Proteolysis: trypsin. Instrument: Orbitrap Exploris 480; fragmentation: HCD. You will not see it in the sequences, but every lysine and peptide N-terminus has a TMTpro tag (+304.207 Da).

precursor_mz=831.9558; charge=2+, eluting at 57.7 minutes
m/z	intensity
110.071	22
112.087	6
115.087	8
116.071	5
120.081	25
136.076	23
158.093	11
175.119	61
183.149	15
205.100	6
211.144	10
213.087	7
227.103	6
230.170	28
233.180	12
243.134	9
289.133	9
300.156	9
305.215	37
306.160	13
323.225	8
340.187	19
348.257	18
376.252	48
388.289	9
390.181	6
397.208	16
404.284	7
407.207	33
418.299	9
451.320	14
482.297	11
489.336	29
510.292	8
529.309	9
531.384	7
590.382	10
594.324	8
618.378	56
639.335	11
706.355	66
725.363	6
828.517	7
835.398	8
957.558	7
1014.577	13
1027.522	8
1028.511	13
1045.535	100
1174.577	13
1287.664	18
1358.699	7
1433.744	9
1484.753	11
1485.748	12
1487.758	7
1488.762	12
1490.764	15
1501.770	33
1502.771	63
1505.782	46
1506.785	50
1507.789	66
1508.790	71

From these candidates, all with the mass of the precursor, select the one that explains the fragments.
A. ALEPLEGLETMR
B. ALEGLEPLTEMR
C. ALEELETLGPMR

The answer is A. The matched b and y ions number 14 for A, 9 for B and 8 for C.

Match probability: 99%
Interpreted peaks: 175.119 -> y1, 306.160 -> y2, 407.207 -> y3, 706.355 -> y6, 835.398 -> y7, 1045.535 -> y9, 1174.577 -> y10, 1287.664 -> y11, 376.252 -> b1, 489.336 -> b2, 618.378 -> b3, 828.517 -> b5, 957.558 -> b6, 1014.577 -> b7, 158.093 -> y1-NH3, 289.133 -> y2-NH3, 390.181 -> y3-NH3, 1027.522 -> y9-H2O, 1028.511 -> y9-NH3, 348.257 -> a1, 590.382 -> a3, 183.149 -> int(PL-CO), 211.144 -> int(PL), 227.103 -> int(EP), 243.134 -> int(LE), 300.156 -> int(LEG), 340.187 -> int(LEP), 397.208 -> int(PLEG), 510.292 -> int(PLEGL), 639.335 -> int(PLEGLE), 112.087 -> imm R-NH3, 305.215 -> whole tag